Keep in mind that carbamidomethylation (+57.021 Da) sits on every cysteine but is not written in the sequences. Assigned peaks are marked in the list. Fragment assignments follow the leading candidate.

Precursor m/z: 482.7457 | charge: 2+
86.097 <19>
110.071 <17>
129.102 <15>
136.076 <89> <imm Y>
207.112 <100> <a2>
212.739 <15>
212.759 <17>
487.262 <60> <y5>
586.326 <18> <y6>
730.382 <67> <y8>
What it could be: {"AYGSVGGTPR": "high, 90%"}
Monoisotopic mass: 963.4774 Da
Share of listed intensity explained: 80%
Cleavages seen: 3 of 9

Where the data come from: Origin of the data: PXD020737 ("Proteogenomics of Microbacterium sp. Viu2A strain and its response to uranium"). The specimen is from Microbacterium sp. Recorded for this sample: strain: Viu2A. The digesting enzyme was trypsin. Measurements were performed with Q Exactive HF as the instrument.